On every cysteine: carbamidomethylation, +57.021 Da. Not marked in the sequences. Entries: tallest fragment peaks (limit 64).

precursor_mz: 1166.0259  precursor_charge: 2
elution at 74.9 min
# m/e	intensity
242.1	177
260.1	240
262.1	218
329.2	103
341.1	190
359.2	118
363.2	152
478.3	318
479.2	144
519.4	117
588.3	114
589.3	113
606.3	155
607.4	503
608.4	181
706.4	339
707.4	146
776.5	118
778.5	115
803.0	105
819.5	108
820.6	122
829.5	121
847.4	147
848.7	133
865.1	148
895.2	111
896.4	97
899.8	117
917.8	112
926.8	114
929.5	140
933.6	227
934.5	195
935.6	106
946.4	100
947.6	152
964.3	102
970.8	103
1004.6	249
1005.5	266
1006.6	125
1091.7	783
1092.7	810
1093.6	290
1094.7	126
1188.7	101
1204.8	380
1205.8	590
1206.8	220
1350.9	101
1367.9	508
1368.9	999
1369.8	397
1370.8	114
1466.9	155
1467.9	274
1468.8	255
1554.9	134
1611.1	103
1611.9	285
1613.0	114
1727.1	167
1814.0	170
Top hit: DGSVCSDGSVYLSANLVESESR 99%
PTMs: only the fixed ones; Elemental formula: C94H151N27O40S; Precursor mass error: +1.7 ppm; Source protein: Transmembrane protein (TGME49_311230, A0A125YPQ0); Residues: 4343-4364; Protein's organism: Toxoplasma gondii; Precursor neutral mass: 2330.037 Da; Order taken from the database: D1-S3, S19-E20, S21-R22
Identified fragments:
y10 1091.7
y12 1367.9
y5 607.4
y11 1204.8
y6 706.4
y4 478.3
y9 1004.6
b3 260.1
y8 933.6
y2 262.1
y5 isotope 608.4
y13 1466.9
b6 606.3
b9-H2O 847.4
y6 isotope 707.4
b4 359.2
b5 519.4
b8 778.5
b6-H2O 588.3
y7 819.5
y15 1611.1
b10-H2O 946.4

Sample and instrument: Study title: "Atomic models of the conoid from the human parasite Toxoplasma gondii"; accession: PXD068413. Source species: Toxoplasma gondii. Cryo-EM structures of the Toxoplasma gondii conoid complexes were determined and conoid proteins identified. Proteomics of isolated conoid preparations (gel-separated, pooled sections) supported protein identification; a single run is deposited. Protein cleavage by trypsin. Acquired on Orbitrap Eclipse. The fragment scans are low resolution (about ±0.5 m/z).